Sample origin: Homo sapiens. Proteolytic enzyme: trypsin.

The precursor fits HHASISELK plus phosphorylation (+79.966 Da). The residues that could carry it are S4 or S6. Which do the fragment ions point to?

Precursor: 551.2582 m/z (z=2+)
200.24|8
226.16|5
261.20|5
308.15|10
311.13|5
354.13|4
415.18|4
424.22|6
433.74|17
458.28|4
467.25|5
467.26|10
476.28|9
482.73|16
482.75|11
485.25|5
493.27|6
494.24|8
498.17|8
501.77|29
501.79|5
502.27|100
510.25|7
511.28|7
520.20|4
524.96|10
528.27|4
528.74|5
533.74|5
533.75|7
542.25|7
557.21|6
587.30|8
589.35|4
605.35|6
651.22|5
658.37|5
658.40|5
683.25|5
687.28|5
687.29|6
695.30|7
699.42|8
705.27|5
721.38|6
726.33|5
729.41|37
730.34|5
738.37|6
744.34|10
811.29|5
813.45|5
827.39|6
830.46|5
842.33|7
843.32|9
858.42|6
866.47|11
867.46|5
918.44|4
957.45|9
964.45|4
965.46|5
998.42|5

What is seen for y4 at 476.28 and y5 at 589.35 fits S4 and does not fit S6. The site turns out to be S4: HHAS[Phospho]ISELK.

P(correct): 95%
Peak annotations:
parent-H3PO4²⁺	502.27
y7-H3PO4	729.41
y8-H3PO4²⁺	433.74
y8²⁺	482.73
y8-H3PO4	866.47
b7-H3PO4	744.34
b6-H3PO4²⁺	308.15
y4	476.28
parent-H2O²⁺	542.25
b7	842.33
y7	827.39
y8 isotope	965.46
y6-H3PO4	658.37
y5	589.35
b5-H3PO4	528.27
y8	964.45
b4-H3PO4	415.18